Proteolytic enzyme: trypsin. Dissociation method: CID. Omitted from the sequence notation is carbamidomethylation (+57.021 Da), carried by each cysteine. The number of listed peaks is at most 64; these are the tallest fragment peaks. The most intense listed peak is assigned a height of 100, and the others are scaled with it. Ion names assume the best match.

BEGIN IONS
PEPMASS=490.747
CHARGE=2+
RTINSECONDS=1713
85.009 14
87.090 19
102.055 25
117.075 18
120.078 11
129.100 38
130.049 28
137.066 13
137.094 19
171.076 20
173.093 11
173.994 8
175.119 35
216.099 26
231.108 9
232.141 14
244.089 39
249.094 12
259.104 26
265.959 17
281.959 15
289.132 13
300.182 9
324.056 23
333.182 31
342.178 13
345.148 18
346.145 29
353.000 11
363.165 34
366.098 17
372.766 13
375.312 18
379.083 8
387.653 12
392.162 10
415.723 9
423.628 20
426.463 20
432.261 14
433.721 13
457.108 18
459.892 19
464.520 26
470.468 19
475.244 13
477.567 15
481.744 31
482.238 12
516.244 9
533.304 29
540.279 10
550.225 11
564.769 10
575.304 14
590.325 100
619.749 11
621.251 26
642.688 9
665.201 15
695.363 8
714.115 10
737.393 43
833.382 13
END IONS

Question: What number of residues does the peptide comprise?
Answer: Peptide length = 10 residues.

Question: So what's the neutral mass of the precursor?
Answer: Neutral mass: 979.479 Da; formula: (m/z − 1.00728) × 2.

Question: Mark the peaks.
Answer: 175.119 -> y1 +R, 232.141 -> y2 +G, 432.261 -> y4 +VT, 533.304 -> y5 +T, 590.325 -> y6 +G, 737.393 -> y7 +F, 433.721 -> y8^2 +E, 244.089 -> b3 +GGE, 216.099 -> a3, 481.744 -> precursor-H2O^2, 102.055 -> imm. E, 120.078 -> imm. F

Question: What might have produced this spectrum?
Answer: GGEFGTVTGR
Certainty: 99%

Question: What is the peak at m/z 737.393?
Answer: m/z 737.393 represents y7, namely the last 7 residues (FGTVTGR), charge 1+.

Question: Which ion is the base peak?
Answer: The ion observed at m/z 590.325 is y6. It represents the last 6 residues (GTVTGR), charge 1+.

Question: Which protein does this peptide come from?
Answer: Adenylosuccinate synthetase (purA, I3R3P6), residues 304 to 313.

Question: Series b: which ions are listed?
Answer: b3.